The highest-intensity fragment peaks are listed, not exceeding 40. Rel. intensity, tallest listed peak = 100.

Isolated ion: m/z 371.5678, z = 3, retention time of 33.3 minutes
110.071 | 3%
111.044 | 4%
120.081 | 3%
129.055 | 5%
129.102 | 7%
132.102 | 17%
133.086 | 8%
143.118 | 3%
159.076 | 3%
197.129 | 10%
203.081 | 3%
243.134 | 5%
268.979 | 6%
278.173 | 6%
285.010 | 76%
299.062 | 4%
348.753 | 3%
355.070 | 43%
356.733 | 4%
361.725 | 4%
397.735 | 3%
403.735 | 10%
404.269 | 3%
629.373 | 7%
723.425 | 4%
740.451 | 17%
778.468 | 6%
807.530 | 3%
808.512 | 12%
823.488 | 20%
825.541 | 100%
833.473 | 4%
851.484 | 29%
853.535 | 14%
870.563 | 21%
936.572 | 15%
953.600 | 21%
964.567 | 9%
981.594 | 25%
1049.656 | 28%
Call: ERIRKGLQL - 0.99
Modified residues: none
Chemical formula: C48H89N17O13
Intensity explained: 39%
Cleavages seen: 4 of 8
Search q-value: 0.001
Protein's organism: Homo sapiens
Observed mass: 1111.682 Da
Identified fragments: 132.102 (y1), 278.173 (b4²⁺), 740.451 (b6), 853.535 (b7), 981.594 (b8), 243.134 (y2-NH3), 723.425 (b6-NH3), 361.725 (b6-H2O²⁺), 964.567 (b8-NH3), 825.541 (a7), 953.600 (a8)

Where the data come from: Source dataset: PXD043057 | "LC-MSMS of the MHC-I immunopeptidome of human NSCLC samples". Taxonomy: Homo sapiens. Recorded for this sample: material: lung tumor tissue; clinical group: non-small cell lung carcinoma; extract: MHC class I immunoprecipitation (W6/32), eluted peptides. The peptides were not produced by a protease digestion step. The mass spectrometer was orbitrap.